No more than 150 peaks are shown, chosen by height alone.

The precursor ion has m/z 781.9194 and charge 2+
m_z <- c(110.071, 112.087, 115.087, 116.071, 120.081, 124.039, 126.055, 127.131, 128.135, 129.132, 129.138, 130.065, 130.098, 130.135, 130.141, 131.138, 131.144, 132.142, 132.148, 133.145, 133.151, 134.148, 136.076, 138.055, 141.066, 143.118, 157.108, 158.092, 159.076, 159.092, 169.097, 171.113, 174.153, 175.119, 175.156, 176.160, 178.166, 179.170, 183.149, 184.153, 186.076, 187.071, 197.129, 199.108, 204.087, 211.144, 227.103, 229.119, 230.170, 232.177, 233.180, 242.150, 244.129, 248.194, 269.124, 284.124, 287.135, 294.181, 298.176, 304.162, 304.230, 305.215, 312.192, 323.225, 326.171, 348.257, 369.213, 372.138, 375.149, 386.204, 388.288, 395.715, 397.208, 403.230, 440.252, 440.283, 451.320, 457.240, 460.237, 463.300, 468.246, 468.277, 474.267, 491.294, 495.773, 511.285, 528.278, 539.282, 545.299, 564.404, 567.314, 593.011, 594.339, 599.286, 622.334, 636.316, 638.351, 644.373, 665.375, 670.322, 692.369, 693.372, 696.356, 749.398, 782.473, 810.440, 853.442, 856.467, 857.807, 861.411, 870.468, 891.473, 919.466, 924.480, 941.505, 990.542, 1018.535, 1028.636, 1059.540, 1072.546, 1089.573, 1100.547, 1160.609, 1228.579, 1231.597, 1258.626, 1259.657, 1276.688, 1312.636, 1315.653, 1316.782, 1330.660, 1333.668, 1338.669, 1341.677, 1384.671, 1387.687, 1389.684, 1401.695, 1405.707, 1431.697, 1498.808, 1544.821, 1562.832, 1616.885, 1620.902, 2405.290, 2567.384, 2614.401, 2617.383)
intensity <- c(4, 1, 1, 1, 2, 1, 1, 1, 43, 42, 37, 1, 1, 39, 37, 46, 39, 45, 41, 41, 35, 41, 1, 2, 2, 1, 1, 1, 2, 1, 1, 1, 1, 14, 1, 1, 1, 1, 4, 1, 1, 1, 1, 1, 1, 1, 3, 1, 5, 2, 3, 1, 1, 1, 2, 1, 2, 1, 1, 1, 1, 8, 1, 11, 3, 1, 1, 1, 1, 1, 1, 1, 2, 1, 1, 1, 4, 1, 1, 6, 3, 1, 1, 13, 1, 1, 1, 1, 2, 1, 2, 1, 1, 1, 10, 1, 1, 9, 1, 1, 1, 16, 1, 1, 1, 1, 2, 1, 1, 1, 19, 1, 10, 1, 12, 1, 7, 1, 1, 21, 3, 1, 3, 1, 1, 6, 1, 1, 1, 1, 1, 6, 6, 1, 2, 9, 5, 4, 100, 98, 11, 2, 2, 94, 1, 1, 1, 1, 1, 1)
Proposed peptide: (+304.21)-WMAPEVAAVER (confidence 99%)
Mods: a TMTpro tag on the N-terminus
Calculated mass: 1561.8247 Da
Matched intensity: 68%
Cleavage: one end was not made by the enzyme
Ions assigned:
112.087 → Imm-R-NH3
127.131 → reporter
128.135 → reporter
129.132 → reporter
129.138 → reporter
130.135 → reporter
130.141 → reporter
131.138 → reporter
131.144 → reporter
132.142 → reporter
132.148 → reporter
133.145 → reporter
133.151 → reporter
134.148 → reporter
157.108 → y1-H2O+
158.092 → y1-NH3+
159.092 → Imm-W
175.119 → y1+
242.150 → int(VAA)
287.135 → y2-NH3+
304.162 → y2+
305.215 → intact tag
326.171 → int(PEV)
386.204 → y3-NH3+
397.208 → int(APEV)
403.230 → y3+
457.240 → y4-NH3+
463.300 → a1+
468.246 → int(PEVAA)
474.267 → y4+
491.294 → b1+
528.278 → y5-NH3+
545.299 → y5+
567.314 → int(PEVAAV)
594.339 → a2+
622.334 → b2+
644.373 → y6+
665.375 → a3+
693.372 → b3+
853.442 → y8-NH3+
870.468 → y8+
891.473 → a5+
919.466 → b5+
924.480 → y9-NH3+
941.505 → y9+
990.542 → a6+
1018.535 → b6+
1072.546 → y10+
1089.573 → b7+
1160.609 → b8+
1562.832 → precursor+

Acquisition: Sample species: Rattus norvegicus. Recorded for this sample: material: hippocampus; time: aged (70 weeks old at start); tmt mix: ethanol gavage and water gavage rats; fraction: 3. The sample was digested using trypsin. The data come from Q Exactive HF.